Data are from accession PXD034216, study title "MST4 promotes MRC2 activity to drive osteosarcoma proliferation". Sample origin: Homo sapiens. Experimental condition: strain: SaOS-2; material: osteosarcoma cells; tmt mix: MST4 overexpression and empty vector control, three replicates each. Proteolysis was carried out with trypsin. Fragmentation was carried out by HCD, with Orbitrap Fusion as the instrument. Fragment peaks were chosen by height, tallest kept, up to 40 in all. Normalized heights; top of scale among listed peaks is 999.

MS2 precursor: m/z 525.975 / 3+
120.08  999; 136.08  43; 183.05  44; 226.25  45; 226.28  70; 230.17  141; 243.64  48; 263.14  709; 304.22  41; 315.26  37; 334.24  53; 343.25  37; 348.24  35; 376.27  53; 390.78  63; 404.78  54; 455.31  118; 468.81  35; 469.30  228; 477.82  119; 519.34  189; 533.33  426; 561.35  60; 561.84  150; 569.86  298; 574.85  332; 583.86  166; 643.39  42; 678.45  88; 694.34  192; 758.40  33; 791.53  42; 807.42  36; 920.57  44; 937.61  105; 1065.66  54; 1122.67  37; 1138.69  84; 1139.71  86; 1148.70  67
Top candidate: [TMT6plex]-IRPVIEQTFPF
Chance of being right: 99%
Modifications: a TMT 6/10/11-plex tag on the N-terminus | Intensity explained: 65% | Cleavages seen: 7 of 10 | Protein's organism: Homo sapiens | Specificity: one end was not made by the enzyme
Peak labels: 120.08 imm F, 230.17 cleaved tag, 263.14 y2, 315.26 a1, 343.25 b1, 348.24 b4²⁺, 404.78 b5²⁺, 469.30 b6²⁺, 533.33 b7²⁺, 574.85 b8-H2O²⁺, 583.86 b8²⁺, 678.45 b4-NH3, 791.53 b5-NH3, 920.57 b6-NH3, 937.61 b6, 1065.66 b7, 1148.70 b8-H2O